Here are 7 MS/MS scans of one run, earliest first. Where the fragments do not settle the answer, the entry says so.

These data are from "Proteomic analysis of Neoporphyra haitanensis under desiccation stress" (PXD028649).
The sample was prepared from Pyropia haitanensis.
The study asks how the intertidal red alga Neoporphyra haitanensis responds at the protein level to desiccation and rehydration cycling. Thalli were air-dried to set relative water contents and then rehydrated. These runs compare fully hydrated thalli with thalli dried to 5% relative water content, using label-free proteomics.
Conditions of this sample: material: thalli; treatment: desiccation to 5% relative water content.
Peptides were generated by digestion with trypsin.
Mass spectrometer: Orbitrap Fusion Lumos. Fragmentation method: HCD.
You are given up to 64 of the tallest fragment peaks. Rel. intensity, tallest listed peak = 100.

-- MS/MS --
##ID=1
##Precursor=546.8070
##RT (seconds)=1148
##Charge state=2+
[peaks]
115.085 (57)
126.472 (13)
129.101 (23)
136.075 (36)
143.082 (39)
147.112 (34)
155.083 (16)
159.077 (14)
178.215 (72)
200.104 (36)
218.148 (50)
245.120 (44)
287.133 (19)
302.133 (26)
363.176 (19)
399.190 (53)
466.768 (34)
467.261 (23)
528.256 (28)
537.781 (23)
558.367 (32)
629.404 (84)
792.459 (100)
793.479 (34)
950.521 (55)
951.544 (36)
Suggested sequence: AAGTYAQIVAK
Reliability: 99%
Bond coverage: 7 of 10 | Order not shown by the fragments: Q7-V9
Fragment ions: y1 at 147.112, y2 at 218.148, y5 at 558.367, y6 at 629.404, y7 at 792.459, y9 at 950.521, b2 at 143.082, b3 at 200.104, y1-H2O at 129.101, y9-H2O++ at 466.768, y9-NH3++ at 467.261, a2 at 115.085, internal-GT at 159.077, Y immonium at 136.075

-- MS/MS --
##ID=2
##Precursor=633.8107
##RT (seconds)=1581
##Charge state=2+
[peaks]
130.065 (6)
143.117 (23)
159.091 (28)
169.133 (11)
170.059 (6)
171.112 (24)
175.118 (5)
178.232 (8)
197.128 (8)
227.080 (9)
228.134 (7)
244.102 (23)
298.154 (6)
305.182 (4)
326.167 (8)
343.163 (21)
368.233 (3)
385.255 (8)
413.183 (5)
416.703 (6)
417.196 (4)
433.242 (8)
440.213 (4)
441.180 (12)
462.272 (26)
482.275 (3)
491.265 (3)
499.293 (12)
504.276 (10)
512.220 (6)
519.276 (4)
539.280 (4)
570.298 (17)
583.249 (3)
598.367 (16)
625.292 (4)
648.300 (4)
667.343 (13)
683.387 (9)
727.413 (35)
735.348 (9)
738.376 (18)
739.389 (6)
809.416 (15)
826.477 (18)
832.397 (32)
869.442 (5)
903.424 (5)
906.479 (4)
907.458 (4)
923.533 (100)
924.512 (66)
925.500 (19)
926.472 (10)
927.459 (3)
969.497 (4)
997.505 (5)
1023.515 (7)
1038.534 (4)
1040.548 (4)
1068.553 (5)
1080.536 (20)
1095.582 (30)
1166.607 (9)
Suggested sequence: WGVDAAYAGTQK
Reliability: 99%
Bond coverage: 7 of 11 | Order not shown by the fragments: V3-D4, G9-K12
Fragment ions: y4 at 433.242, y5 at 504.276, y6 at 667.343, y7 at 738.376, y8 at 809.416, y10 at 1023.515, y11 at 1080.536, p-NH3++ at 625.292, W immonium at 159.091
Likely interfering peptide: RVENAIADGAAPSEAWSR/3 at m/z 633.98, with y1 at 175.118, b5 at 570.298, b6 at 683.387, y6 at 735.348, y7 at 832.397, b9 at 926.472, b10 at 997.505, b11 at 1068.553

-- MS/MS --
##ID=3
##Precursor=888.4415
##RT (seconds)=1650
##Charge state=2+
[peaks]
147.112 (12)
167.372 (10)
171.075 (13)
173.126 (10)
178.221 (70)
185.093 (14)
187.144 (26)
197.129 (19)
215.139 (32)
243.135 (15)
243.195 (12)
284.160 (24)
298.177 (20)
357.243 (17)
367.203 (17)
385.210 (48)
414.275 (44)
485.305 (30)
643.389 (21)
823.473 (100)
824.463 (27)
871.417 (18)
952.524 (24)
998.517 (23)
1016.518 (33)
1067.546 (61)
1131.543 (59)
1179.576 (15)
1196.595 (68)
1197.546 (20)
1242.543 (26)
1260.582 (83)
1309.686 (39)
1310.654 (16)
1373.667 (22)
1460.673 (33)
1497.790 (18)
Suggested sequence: ITTSLEDEPM(ox)GTAGPLK
Reliability: 99%
Bond coverage: 11 of 16 | Order not shown by the fragments: I1-T2, E8-M10, G11-T12, P15-L16
Fragment ions: y1 at 147.112, y3 at 357.243, y4 at 414.275, y5 at 485.305, y7 at 643.389, y10 at 1016.518, y11 at 1131.543, y12 at 1260.582, y13 at 1373.667, y14 at 1460.673, b2 at 215.139, y9-CH4SO at 823.473, y10-H2O at 998.517, y11-CH4SO at 1067.546, y12-H2O at 1242.543, b2-H2O at 197.129, b3-H2O at 298.177, b4-H2O at 385.210, b8-H2O at 871.417, a2 at 187.144, internal-LE at 243.135

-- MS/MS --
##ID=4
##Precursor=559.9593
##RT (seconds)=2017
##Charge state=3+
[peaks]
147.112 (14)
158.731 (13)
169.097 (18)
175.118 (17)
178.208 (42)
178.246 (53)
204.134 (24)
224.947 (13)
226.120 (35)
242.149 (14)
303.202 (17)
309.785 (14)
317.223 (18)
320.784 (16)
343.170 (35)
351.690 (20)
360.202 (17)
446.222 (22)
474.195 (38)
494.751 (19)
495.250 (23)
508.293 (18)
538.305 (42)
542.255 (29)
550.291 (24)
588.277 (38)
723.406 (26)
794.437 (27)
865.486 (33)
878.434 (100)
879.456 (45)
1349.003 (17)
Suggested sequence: M(ox)LVNNPQAAASYVVGK
Reliability: 99%
Bond coverage: 8 of 15 | Order not shown by the fragments: M1-V3, P6-Q7, A10-V13
Fragment ions: y1 at 147.112, y2 at 204.134, y3 at 303.202, y7 at 723.406, y8 at 794.437, y9 at 865.486, b3 at 360.202, b5 at 588.277

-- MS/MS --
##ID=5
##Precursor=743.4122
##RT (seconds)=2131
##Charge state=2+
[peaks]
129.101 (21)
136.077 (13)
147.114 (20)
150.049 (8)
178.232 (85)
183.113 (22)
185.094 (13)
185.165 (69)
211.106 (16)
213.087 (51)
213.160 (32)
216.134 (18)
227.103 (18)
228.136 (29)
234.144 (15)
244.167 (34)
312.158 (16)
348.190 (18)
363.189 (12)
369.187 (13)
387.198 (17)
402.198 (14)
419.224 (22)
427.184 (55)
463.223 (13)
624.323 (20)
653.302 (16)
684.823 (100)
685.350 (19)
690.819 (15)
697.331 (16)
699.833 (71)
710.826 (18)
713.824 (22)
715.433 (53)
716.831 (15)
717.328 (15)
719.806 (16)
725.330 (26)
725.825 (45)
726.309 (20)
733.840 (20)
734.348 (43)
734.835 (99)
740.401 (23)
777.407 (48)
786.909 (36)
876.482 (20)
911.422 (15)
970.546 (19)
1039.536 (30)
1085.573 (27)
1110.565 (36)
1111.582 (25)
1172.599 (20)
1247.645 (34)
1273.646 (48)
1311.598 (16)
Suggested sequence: VITSDGGIALSEVPK
Reliability: 90%
Bond coverage: 6 of 14 | Order not shown by the fragments: V1-I2, G6-V13
Fragment ions: y1 at 147.114, y2 at 244.167, y10 at 970.546, y11 at 1085.573, y12 at 1172.599, y13 at 1273.646, b2 at 213.160, y1-H2O at 129.101, y14-NH3++ at 685.350, a2 at 185.165
Likely interfering peptide: INPDVDPEVHAYVSTGLANSK/3 at m/z 742.71, with y2 at 234.144, y4 at 419.224, y8 at 777.407, y10 at 1039.536, y11 at 1110.565

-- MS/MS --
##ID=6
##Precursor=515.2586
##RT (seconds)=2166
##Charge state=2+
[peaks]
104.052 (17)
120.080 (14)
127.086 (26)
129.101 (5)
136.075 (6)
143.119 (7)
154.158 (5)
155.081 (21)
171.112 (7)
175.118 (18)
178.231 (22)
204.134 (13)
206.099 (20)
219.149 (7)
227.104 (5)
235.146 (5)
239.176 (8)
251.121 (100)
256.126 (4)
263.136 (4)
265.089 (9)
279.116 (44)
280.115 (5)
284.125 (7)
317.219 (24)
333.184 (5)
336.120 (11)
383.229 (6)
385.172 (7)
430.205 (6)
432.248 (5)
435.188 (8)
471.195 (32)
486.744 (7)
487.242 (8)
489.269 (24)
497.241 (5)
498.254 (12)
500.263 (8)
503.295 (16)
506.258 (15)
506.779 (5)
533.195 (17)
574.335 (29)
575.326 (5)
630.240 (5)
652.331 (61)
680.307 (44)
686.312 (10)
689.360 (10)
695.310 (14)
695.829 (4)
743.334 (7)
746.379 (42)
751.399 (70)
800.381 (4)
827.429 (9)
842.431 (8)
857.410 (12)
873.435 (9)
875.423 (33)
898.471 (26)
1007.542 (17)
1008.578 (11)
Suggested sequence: MFVYGDLGK
Reliability: 99%
Bond coverage: 7 of 8 | Order not shown by the fragments: G8-K9
Fragment ions: y2 at 204.134, y3 at 317.219, y4 at 432.248, y5 at 489.269, y6 at 652.331, y7 at 751.399, y8 at 898.471, b2 at 279.116, y1-H2O at 129.101, a2 at 251.121, p-H2O++ at 506.258, internal-LG-CO at 143.119, internal-LG at 171.112, internal-YGD at 336.120, internal-VYGD at 435.188, M immonium at 104.052, F immonium at 120.080, Y immonium at 136.075

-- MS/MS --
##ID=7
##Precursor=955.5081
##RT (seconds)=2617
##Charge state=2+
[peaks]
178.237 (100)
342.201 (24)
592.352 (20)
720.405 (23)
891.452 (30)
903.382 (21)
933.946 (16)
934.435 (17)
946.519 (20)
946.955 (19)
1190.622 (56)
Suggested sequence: IIDIHQPSSQTIDALMK
Reliability: 60%
Fragment ions: y11 at 1190.622, b3 at 342.201, b5 at 592.352, b6 at 720.405, p-H2O++ at 946.519